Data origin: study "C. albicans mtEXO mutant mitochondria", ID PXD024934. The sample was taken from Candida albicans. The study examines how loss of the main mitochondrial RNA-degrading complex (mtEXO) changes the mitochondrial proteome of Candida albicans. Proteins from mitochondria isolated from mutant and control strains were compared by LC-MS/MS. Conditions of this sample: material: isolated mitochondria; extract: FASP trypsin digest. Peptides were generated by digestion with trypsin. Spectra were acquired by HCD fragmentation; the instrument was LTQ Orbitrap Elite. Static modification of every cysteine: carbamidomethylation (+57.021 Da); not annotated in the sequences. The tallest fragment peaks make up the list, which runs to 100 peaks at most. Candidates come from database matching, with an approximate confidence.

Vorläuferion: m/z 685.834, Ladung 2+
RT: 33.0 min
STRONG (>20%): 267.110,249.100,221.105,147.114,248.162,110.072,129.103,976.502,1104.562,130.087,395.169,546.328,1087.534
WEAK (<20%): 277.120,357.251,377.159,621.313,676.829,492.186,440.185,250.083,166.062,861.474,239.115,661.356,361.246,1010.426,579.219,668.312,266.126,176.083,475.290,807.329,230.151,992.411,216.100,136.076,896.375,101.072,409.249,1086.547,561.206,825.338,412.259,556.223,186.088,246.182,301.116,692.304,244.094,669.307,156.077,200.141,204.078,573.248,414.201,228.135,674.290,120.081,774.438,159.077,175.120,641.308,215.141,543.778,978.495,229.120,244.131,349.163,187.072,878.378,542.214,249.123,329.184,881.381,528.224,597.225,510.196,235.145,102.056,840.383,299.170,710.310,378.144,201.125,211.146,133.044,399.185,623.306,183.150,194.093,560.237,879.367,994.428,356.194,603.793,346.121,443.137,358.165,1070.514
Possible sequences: {"EHQDSIDANLTK": "99%"}
Formula: C56H91N17O23
Monoisotopic mass: 1369.6474 Da
Matched intensity: 72%
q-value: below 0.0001
Protein: Slk19p (KER1, Q5ADT0)
Species: Candida albicans
Observed mass: 1369.653 Da
Ion assignments:
m/z 147.11: y1
m/z 248.16: y2
m/z 361.25: y3
m/z 475.29: y4
m/z 546.33: y5
m/z 661.36: y6
m/z 774.44: y7
m/z 861.47: y8
m/z 976.50: y9
m/z 1104.56: y10
m/z 621.31: y11²⁺
m/z 267.11: b2
m/z 395.17: b3
m/z 510.20: b4
m/z 597.23: b5
m/z 710.31: b6
m/z 825.34: b7
m/z 896.38: b8
m/z 1010.43: b9
m/z 129.10: y1-H2O
m/z 130.09: y1-NH3
m/z 230.15: y2-H2O
m/z 1086.55: y10-H2O
m/z 1087.53: y10-NH3
m/z 543.78: y10-H2O²⁺
m/z 249.10: b2-H2O
m/z 377.16: b3-H2O
m/z 378.14: b3-NH3
m/z 492.19: b4-H2O
m/z 579.22: b5-H2O
m/z 692.30: b6-H2O
m/z 807.33: b7-H2O
m/z 878.38: b8-H2O
m/z 440.19: b8-NH3²⁺
m/z 992.41: b9-H2O
m/z 102.06: a1
m/z 239.12: a2
m/z 676.83: prec-H2O²⁺
m/z 159.08: internal DA-CO
m/z 186.09: internal AN
m/z 187.07: internal DA
m/z 200.14: internal NL-CO
m/z 201.13: internal SI
m/z 215.14: internal LT
m/z 216.10: internal QD-CO
m/z 228.14: internal NL
m/z 229.12: internal ID
m/z 244.09: internal QD
m/z 266.13: internal HQ
m/z 301.12: internal DAN
m/z 329.18: internal NLT
m/z 414.20: internal IDAN
m/z 101.07: immonium Q
m/z 110.07: immonium H